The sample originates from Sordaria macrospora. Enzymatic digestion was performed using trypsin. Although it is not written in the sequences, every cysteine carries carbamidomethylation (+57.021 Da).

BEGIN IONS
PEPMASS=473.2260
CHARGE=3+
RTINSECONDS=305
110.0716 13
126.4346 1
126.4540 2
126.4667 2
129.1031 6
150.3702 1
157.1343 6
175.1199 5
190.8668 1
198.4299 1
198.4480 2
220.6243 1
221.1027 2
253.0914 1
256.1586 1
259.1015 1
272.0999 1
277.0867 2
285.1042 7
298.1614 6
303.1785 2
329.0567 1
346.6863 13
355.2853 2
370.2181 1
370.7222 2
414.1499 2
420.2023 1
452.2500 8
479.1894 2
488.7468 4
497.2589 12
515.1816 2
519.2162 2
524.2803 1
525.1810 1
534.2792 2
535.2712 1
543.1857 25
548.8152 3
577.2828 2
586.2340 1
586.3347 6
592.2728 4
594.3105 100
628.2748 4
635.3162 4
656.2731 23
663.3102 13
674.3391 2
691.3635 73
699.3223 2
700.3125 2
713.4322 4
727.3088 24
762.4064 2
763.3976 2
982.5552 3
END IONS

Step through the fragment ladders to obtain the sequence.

The precursor sits at m/z 473.2260 with charge 3+, so the neutral mass is 1416.656 Da.

The y series goes from the C-terminus, and its starting value is water plus a proton (19.018):
y1 175.1199: +156.1021 = R
y2 303.1785: +128.0586 = Q
y4 497.2589: +194.0804 = a mass that would fit G + H
y5 594.3105: +97.0516 = P
y6 691.3635: +97.0530 = P
y7 762.4064: +71.0429 = A
Final y -> MH+: 655.26 = an unresolved gap

Stepping through the b ions from the N-terminus, beginning from a proton (1.007):
b2 285.1042: +284.0969 = a mass that would fit H + M(+15.99)
b3 414.1499: +129.0457 = E
b4 543.1857: +129.0358 = E
b5 656.2731: +113.0874 = L/I
b6 727.3088: +71.0357 = A

That gives [284.0969]EELAPP[194.0804]QR; these steps do not settle the rest. L = Leu or Ile.

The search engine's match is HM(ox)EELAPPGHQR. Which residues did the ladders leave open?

284.0969 Da is HM(ox), whose residues add up to 284.094.
194.0804 Da is GH, whose residues add up to 194.080.
Its calculated mass is 1416.657 Da, and the precursor gives 1416.656.

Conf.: 99%
Peak annotations: 175.1199 y1, 303.1785 y2, 220.6243 y3(2+), 497.2589 y4, 594.3105 y5, 691.3635 y6, 762.4064 y7, 285.1042 b2, 414.1499 b3, 543.1857 b4, 272.0999 b4(2+), 656.2731 b5, 727.3088 b6, 577.2828 y5-17, 674.3391 y6-17, 221.1027 b2-64, 479.1894 b4-64, 525.1810 b4-18, 592.2728 b5-64, 663.3102 b6-64, 628.2748 a5, 277.0867 int M(ox)E, 420.2023 int PGHQ, 519.2162 int M(ox)EEL, 110.0716 imm(H)